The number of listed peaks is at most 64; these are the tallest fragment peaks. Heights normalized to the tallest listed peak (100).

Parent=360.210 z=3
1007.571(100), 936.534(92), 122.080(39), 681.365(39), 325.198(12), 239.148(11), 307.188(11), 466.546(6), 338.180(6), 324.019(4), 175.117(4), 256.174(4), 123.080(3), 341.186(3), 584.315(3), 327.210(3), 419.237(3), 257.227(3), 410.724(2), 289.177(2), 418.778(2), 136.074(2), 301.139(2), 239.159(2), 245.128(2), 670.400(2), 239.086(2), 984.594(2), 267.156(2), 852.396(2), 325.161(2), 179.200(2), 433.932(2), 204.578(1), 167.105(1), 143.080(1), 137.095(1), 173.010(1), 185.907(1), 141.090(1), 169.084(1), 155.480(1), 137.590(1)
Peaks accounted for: y1 +R = 175.117, y2 +Y = 338.180, y4 +FV = 584.315, y5 +P = 681.365, y5++ = 341.186, y6++ +R = 419.237, y7 +V = 936.534, y8 +A = 1007.571, b2 +AA = 143.080, y6-NH3++ = 410.724, b5-H2O++ = 239.148, PF internal = 245.128, VR internal = 256.174, AVR internal = 327.210, Y immonium = 136.074
Candidate peptides:
- AAVRPFVYR (very strong)
Mods: none; Share of listed intensity explained: 71%; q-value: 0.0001; Neutral mass: 1077.608 Da; Residues the ladder does not order: F6-V7

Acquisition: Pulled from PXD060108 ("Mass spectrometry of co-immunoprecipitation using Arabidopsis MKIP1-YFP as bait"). Taxon: Arabidopsis thaliana. Recorded for this sample: strain: Col-0; extract: anti-YFP co-immunoprecipitate. The enzyme used for digestion was trypsin. Mass spectrometer: Q Exactive. These are deconvoluted peaks, so an ion of higher charge, the precursor included, can appear at its 1+ m/z.